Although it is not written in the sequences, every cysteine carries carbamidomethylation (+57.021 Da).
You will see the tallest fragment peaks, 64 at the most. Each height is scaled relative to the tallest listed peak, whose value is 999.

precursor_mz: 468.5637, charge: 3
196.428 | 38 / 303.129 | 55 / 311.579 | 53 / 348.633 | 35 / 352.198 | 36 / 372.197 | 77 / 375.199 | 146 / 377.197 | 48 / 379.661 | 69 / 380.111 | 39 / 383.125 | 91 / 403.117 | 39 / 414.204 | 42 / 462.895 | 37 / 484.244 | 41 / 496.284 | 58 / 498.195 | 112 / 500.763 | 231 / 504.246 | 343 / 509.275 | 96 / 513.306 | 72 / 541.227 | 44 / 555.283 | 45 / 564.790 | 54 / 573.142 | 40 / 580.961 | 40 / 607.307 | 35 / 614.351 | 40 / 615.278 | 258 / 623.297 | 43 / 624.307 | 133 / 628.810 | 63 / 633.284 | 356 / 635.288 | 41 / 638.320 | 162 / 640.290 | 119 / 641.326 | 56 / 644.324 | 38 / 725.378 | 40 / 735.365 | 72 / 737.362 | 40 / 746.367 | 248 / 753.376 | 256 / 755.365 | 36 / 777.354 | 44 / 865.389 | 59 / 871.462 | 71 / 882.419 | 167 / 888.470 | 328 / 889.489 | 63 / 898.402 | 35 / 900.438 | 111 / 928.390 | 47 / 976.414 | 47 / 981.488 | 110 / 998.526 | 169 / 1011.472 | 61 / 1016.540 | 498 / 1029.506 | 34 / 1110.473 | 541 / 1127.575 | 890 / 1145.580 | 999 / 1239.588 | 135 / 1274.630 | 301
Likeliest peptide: EEEQK(+14.02)LEEEAR, good, 85%
Chemical formula: C57H94N16O25; Theoretical neutral mass: 1402.6576 Da; Precursor mass error: +8.3 ppm; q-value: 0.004; Measured neutral mass: 1402.669 Da; Residues whose order the peaks leave open: E9-A10
Assignments: 375.199 [y3] | 377.197 [b6-H2O++] | 504.246 [y4] | 513.306 [EQK(+14.02)L internal] | 564.790 [y9-NH3++] | 615.278 [b10++] | 628.810 [y10-H2O++] | 633.284 [y5] | 640.290 [b5-H2O] | 746.367 [y6] | 753.376 [b6-H2O] | 871.462 [y7-NH3] | 882.419 [b7-H2O] | 888.470 [y7] | 900.438 [b7] | 998.526 [y8-H2O] | 1011.472 [b8-H2O] | 1016.540 [y8] | 1127.575 [y9-H2O] | 1145.580 [y9] | 1274.630 [y10]

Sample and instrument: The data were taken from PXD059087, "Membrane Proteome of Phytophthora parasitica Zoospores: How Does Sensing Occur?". Sample organism: Phytophthora nicotianae. Sample conditions: material: zoospore cell body membrane fraction; time: zoospore stage; medium: V8 liquid medium, then 2% water agar for 7 days, zoospores released in water; extract: membrane-enriched (Mem-PER), SDS-PAGE gel band in-gel tryptic digest. The protease here was trypsin. Spectra from timsTOF Pro.